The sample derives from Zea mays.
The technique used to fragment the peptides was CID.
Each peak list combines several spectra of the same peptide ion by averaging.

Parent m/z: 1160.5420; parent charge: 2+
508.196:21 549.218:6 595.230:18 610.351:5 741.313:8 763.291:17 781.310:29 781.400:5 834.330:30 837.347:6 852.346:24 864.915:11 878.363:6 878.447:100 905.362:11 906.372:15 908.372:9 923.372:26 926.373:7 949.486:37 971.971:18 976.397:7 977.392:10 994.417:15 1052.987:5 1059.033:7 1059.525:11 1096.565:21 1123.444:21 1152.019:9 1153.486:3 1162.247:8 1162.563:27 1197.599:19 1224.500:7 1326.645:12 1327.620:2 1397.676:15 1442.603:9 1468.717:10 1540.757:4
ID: TDYQSWAAAETFAPGDTLTFK
Chance of being right: 99%
Cleavages seen: 11 of 20 | Stretches of unproven order: T1-Q4, G15-K21
Labelled peaks:
781.400 y(7)
878.447 y(8)
949.486 y(9)
1096.565 y(10)
1197.599 y(11)
1326.645 y(12)
1397.676 y(13)
1468.717 y(14)
508.196 b(4)
595.230 b(5)
781.310 b(6)
852.346 b(7)
923.372 b(8)
994.417 b(9)
1123.444 b(10)
1224.500 b(11)
1442.603 b(13)
763.291 b(6)-H2O
834.330 b(7)-H2O
905.362 b(8)-H2O
976.397 b(9)-H2O
977.392 b(9)-NH3
1152.019 precursor-NH3^2